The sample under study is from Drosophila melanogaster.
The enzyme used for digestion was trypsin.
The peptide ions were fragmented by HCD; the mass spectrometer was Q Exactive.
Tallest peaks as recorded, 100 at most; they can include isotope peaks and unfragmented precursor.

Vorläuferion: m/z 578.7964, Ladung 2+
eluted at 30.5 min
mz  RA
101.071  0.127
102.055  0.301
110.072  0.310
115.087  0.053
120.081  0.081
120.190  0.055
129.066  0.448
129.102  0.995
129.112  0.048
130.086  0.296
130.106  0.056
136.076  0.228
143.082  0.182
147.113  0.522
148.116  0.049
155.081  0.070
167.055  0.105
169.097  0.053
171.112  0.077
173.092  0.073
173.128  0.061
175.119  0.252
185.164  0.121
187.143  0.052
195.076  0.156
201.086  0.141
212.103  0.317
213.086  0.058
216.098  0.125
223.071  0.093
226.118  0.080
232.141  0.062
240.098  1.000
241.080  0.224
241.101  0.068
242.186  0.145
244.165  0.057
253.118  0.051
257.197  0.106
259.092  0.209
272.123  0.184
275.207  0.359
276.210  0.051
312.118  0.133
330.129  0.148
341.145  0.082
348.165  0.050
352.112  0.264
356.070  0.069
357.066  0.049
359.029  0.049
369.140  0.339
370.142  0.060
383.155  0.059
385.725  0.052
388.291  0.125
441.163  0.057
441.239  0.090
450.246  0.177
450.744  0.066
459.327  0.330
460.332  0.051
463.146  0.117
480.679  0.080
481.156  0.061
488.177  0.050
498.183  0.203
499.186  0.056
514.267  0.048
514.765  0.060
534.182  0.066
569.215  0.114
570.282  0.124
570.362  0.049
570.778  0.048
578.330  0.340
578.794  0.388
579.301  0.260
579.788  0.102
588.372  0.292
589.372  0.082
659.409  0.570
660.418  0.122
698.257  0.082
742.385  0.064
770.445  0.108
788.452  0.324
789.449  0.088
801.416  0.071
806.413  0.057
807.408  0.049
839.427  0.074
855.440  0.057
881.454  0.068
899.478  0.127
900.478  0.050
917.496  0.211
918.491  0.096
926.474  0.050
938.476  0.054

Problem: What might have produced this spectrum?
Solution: (-17.03)-QQEEAEALKK [99%]

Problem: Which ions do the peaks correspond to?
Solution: 101.07 is imm(Q); 102.06 is imm(E); 129.10 is y1-H2O; 130.09 is y1-NH3; 130.11 is y1-H2O 13C; 147.11 is y1; 148.12 is y1 13C; 173.09 is int EA-CO; 201.09 is int EA; 212.10 is a2; 223.07 is b2-NH3; 240.10 is b2; 241.08 is int EE-H2O; 241.10 is b2 13C; 242.19 is int LK; 257.20 is y2-H2O; 259.09 is int EE; 272.12 is int AEA; 275.21 is y2; 276.21 is y2 13C; 312.12 is int EEA-H2O; 330.13 is int EEA; 341.15 is a3; 352.11 is b3-NH3; 369.14 is b3; 370.14 is b3 13C; 385.73 is y7-H2O++; 388.29 is y3; 450.25 is y8-H2O++; 450.74 is y8-H2O++ 13C; 459.33 is y4; 460.33 is y4 13C; 481.16 is b4-NH3; 498.18 is b4; 499.19 is b4 13C; 514.77 is y9-NH3++; 569.22 is b5; 570.28 is precursor-NH3++; 570.36 is y5-H2O; 578.79 is precursor++; 579.30 is precursor++ 13C; 588.37 is y5; 589.37 is y5 13C; 659.41 is y6; 698.26 is b6; 770.45 is y7-H2O; 788.45 is y7; 789.45 is y7 13C; 899.48 is y8-H2O; 900.48 is y8-H2O 13C; 917.50 is y8; 918.49 is y8 13C

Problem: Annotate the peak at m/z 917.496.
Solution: m/z 917.496 is due to y8, that is, the last 8 residues (EEAEALKK), charge 1+.

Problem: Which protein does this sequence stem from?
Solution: RE52507p (Incenp, Q8IGP7), residues 648 to 657.